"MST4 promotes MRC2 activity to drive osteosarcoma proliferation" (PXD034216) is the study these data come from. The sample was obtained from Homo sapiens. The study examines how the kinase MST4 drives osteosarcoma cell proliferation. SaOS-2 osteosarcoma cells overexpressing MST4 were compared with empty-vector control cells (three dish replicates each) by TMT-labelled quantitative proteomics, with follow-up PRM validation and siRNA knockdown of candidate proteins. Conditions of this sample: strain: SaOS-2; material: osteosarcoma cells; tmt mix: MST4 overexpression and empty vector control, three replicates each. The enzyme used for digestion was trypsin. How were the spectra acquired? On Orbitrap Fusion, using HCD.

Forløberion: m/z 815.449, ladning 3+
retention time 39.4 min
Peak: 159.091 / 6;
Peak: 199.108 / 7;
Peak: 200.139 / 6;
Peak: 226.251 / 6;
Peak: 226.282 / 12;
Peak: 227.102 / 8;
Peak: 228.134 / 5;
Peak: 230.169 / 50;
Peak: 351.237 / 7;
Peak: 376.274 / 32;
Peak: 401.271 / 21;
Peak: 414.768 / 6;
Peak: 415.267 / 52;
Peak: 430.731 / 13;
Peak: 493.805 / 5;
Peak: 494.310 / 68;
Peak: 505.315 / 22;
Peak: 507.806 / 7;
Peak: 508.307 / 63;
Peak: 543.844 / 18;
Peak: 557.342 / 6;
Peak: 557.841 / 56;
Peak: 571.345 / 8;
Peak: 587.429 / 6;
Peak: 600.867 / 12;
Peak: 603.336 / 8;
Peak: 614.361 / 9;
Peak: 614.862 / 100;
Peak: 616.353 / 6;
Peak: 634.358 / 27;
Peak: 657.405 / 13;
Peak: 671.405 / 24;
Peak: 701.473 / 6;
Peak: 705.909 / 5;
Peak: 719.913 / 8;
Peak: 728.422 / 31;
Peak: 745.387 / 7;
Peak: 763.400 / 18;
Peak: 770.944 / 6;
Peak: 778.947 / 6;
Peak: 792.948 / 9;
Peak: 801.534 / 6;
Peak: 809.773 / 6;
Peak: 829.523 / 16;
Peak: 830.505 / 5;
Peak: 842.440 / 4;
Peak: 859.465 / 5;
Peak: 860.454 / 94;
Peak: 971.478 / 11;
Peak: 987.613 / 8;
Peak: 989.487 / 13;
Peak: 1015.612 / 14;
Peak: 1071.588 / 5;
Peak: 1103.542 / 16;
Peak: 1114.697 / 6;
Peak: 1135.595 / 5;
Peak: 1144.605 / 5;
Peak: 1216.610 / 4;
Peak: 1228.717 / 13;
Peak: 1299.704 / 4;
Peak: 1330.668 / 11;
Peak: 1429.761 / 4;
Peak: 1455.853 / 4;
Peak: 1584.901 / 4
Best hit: [+229.1629]-K[+229.1629]NQWVNLNEPEEEK[+229.1629]
Confidence: 99%
Competing matches: nothing close
Modifications: a TMT 6/10/11-plex tag on the N-terminus, a TMT 6/10/11-plex tag on K1 and a TMT 6/10/11-plex tag on K14 | Chemical formula: C100[13C]12H177N24[15N]3O33 | Calculated mass: 2443.3316 Da | Matched intensity: 76% | Bonds covered: 13 of 13 | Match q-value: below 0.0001 | Protein match: Protein transport protein Sec16A (SEC16A, O15027) | Order taken from the database: none
Matched peaks:
ion	m/z
y1 +K[+229.1629]	376.27
y2 +E	505.32
y3 +E	634.36
y4 +E	763.40
y5 +P	860.45
y5^2	430.73
y6 +E	989.49
y7 +N	1103.54
y8 +L	1216.61
y9 +N	1330.67
b1 +[+229.1629]-K[+229.1629]	587.43
b2 +N	701.47
b2^2	351.24
b3 +Q	829.52
b3^2	415.27
b4 +W	1015.61
b4^2	508.31
b5^2 +V	557.84
b6 +N	1228.72
b6^2	614.86
b7^2 +L	671.41
b8 +N	1455.85
b8^2	728.42
b9 +E	1584.90
b9^2	792.95
y3-H2O	616.35
y4-H2O	745.39
y5-H2O	842.44
y6-H2O	971.48
b8-NH3^2	719.91
a3	801.53
a4	987.61
parent-NH3^3	809.77
int. EP-CO	199.11
int. NL-CO	200.14
int. EP	227.10
int. NL	228.13
Imm-W	159.09
cleaved tag	230.17